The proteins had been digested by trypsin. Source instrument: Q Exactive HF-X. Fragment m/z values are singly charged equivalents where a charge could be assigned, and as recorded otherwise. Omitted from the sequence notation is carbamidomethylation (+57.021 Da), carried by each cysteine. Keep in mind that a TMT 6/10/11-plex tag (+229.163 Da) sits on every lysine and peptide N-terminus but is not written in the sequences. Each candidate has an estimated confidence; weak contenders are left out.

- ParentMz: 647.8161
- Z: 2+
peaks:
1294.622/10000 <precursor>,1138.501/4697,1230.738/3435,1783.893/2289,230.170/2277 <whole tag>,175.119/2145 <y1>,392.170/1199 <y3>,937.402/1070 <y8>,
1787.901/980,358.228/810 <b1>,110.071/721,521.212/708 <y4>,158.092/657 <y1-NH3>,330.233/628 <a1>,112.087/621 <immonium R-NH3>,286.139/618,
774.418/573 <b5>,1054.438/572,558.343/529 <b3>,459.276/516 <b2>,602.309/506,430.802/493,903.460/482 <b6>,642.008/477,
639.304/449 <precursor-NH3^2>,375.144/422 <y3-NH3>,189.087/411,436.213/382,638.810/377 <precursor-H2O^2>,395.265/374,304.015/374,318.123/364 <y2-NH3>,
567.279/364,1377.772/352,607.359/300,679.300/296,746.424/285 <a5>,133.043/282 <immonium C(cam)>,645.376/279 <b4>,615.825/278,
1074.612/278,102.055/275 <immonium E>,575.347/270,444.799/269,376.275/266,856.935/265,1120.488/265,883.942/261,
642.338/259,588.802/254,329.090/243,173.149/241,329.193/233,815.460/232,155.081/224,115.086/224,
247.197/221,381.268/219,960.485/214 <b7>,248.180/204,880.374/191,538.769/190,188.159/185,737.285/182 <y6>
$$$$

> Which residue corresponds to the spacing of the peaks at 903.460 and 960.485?
Peak-to-peak difference 57.025; matches glycine (G), residue mass 57.021.

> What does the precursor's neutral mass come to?
1293.618 Da; that is (m/z − 1.00728) times 2.

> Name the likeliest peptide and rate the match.
1. QTVSEEGCR - 99%

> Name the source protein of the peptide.
Gremlin-2 (GREM2, Q9H772), residues 80 to 88.

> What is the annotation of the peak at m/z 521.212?
You are looking at y4 at m/z 521.212, which corresponds to the last 4 residues (EGCR), charge 1+.

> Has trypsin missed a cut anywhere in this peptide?
Count: 0.

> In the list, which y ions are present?
y1, y3, y4, y6 and y8.